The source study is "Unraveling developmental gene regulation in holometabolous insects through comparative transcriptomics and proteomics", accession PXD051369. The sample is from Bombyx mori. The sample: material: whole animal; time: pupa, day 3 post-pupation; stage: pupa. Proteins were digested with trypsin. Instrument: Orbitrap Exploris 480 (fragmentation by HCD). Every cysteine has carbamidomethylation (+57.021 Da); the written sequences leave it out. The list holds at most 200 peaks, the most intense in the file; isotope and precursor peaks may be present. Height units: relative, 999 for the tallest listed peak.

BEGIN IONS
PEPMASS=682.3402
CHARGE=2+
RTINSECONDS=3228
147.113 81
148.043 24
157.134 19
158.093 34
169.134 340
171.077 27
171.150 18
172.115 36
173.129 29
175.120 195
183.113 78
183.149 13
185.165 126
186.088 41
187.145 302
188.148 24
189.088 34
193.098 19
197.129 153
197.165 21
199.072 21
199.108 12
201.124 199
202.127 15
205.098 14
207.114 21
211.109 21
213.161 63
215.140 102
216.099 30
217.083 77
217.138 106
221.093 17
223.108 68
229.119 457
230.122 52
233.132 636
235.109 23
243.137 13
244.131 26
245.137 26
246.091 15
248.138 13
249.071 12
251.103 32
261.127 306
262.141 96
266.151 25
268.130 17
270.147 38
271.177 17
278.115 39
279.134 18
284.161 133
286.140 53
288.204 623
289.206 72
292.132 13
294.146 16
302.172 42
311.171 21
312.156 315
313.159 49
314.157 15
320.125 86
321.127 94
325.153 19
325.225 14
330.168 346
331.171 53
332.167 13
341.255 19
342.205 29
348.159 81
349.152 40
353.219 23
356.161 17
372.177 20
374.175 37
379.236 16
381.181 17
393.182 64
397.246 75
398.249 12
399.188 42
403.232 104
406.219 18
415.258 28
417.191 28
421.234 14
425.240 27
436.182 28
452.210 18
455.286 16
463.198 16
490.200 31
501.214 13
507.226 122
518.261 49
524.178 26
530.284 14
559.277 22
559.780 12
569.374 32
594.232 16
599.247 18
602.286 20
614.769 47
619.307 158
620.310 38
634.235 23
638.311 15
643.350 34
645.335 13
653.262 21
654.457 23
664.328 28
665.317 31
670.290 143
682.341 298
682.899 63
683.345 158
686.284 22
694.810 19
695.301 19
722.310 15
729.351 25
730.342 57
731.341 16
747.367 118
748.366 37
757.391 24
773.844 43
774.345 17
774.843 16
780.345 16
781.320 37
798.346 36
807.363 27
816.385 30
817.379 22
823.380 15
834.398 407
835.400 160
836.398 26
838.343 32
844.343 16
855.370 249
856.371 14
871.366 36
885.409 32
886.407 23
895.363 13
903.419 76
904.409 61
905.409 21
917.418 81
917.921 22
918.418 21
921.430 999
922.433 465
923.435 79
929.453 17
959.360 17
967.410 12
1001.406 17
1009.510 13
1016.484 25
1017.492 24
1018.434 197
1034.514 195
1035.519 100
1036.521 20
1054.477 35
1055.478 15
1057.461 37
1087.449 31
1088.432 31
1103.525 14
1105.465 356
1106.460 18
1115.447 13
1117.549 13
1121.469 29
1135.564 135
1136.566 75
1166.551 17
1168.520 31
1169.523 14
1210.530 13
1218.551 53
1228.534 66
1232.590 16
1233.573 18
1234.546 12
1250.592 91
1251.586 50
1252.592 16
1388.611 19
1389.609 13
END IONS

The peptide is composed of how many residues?
A total of 12 residues.

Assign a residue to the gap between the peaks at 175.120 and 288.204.
They sit 113.084 apart, and that matches leucine or isoleucine (L/I) (residue mass 113.084).

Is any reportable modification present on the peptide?
Nope.

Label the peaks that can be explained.
175.120: y1 +R | 288.204: y2 +I | 403.232: y3 +D | 518.261: y4 +D | 619.307: y5 +T | 747.367: y6 +Q | 834.398: y7 +S | 921.430: y8 +S | 1034.514: y9 +L | 1135.564: y10 +T | 1250.592: y11 +D | 229.119: b2 +LD | 330.168: b3 +T | 530.284: b5 +LS | 158.093: y1-NH3 | 271.177: y2-NH3 | 602.286: y5-NH3 | 729.351: y6-H2O | 730.342: y6-NH3 | 816.385: y7-H2O | 903.419: y8-H2O | 904.409: y8-NH3 | 452.210: y8-H2O++ | 1117.549: y10-H2O | 559.277: y10-H2O++ | 1232.590: y11-H2O | 1233.573: y11-NH3 | 211.109: b2-H2O | 312.156: b3-H2O | 425.240: b4-H2O | 201.124: a2 | 302.172: a3 | 682.341: prec++ | 187.145: internal TL-CO | 189.088: internal DT-CO | 197.129: internal TL-H2O | 199.072: internal DT-H2O | 215.140: internal TL | 216.099: internal SQ | 217.083: internal DT | 188.148: internal TL-CO M+1 | 202.127: a2 M+1 | 230.122: b2 M+1 | 289.206: y2 M+1 | 313.159: b3-H2O M+1 | 331.171: b3 M+1 | 559.780: y10-H2O++ M+1 | 620.310: y5 M+1 | 731.341: y6-NH3 M+1 | 748.366: y6 M+1 | 835.400: y7 M+1 | 836.398: y7 M+2 | 905.409: y8-NH3 M+1 | 922.433: y8 M+1 | 923.435: y8 M+2 | 1035.519: y9 M+1 | 1036.521: y9 M+2 | 1136.566: y10 M+1 | 1251.586: y11 M+1 | 1252.592: y11 M+2

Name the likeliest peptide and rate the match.
LDTLSSQTDDIR
Confidence: 0.99
Other contenders: none found
Likely interfering peptide: M[Oxidation]LSYGQYNMDK (2+), giving 147.113: y1 | 261.127: b2 | 262.141: y2 | 348.159: b3 | 393.182: y3 | 507.226: y4 | 670.290: y5 | 798.346: y6 | 855.370: y7 | 1018.434: y8 | 1105.465: y9 | 1218.551: y10